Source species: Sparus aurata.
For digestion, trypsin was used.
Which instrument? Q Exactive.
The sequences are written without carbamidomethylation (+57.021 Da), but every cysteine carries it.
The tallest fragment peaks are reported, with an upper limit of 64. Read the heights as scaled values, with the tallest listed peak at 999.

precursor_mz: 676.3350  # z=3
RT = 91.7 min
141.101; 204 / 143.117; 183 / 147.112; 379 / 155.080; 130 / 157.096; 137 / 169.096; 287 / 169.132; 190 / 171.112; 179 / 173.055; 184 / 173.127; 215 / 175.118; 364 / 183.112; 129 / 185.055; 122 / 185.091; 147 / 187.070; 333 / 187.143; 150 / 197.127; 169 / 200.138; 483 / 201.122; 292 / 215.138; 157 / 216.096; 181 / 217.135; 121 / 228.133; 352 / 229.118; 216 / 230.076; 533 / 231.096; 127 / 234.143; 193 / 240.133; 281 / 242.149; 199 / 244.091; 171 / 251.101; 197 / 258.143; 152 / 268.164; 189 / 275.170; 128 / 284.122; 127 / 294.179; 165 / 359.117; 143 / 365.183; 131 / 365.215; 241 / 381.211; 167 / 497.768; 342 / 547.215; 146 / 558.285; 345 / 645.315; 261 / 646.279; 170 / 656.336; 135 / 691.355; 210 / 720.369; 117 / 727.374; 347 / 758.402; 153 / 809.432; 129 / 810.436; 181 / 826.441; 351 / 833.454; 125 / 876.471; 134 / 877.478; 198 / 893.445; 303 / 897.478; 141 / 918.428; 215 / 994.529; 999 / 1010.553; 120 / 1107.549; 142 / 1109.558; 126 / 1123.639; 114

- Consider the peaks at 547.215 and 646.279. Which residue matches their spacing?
  The match is valine (V): gap 99.064, residue mass 99.068.

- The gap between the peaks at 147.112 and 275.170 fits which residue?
  Subtraction gives 128.058, which matches the residue mass of glutamine (Q) (128.059).

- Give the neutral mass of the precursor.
  2025.983 Da, where the mass equals 3 times (m/z − 1.00728).

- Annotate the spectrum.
  y1 = 147.112 | a2 = 201.122 | b2 = 229.118 | y2-NH3 = 258.143 | int. AVP = 268.164 | y2 = 275.170 | int. PAD = 284.122 | int. VPP = 294.179 | int. AVPP = 365.215 | b5 = 547.215 | y5 = 558.285 | y6 = 645.315 | b6 = 646.279 | y13^2 = 691.355 | y7 = 758.402 | y8 = 918.428 | b11 = 1109.558

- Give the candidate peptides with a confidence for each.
  VESCAVPPVAVCLSPADQK (99%)

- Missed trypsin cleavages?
  None present.

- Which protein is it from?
  Calpastatin (cast, A0A671UB59), residues 516 to 534.